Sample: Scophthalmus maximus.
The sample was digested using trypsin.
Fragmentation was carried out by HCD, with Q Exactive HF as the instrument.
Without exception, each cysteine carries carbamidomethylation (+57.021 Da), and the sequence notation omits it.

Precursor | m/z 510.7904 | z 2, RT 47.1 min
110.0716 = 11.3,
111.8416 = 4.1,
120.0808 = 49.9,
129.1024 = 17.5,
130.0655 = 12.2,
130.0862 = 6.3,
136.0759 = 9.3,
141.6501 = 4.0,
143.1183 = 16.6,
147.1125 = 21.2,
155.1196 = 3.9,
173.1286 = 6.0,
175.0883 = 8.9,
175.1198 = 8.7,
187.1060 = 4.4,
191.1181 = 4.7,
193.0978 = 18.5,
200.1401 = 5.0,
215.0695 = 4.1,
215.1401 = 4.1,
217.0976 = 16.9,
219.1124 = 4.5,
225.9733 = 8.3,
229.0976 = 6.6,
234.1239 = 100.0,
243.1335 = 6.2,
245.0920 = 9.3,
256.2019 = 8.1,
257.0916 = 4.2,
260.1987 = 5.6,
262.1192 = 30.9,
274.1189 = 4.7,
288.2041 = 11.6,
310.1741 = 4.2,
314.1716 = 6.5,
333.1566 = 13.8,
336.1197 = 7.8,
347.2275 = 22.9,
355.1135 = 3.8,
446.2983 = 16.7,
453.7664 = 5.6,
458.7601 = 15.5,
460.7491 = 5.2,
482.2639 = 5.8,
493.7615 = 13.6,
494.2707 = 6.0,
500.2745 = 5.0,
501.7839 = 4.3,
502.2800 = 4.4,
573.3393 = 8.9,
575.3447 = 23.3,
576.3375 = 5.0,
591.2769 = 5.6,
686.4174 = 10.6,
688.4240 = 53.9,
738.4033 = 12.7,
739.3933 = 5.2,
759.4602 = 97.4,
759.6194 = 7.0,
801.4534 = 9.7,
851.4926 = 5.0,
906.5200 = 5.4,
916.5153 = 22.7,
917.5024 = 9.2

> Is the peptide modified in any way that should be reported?
Nope.

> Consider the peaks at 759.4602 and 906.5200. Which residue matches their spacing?
Between the peaks lies a gap of 147.0598, matching phenylalanine (F), for which the residue mass is 147.0684.

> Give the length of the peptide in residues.
Length: 9 residues.

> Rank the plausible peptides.
NFALEVSLK 0.99

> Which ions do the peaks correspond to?
120.0808 → F immonium
129.1024 → y1-H2O
130.0862 → y1-NH3
147.1125 → y1
187.1060 → internal-VS
191.1181 → internal-FA-CO
215.1401 → y4-NH3²⁺
219.1124 → internal-FA
234.1239 → a2
243.1335 → internal-LE
245.0920 → b2-NH3
260.1987 → y2
262.1192 → b2
314.1716 → internal-ALE
333.1566 → b3
347.2275 → y3
446.2983 → y4
453.7664 → y8²⁺
501.7839 → precursor-H2O²⁺
502.2800 → precursor-NH3²⁺
575.3447 → y5
688.4240 → y6
759.4602 → y7
906.5200 → y8

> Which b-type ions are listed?
b2 and b3.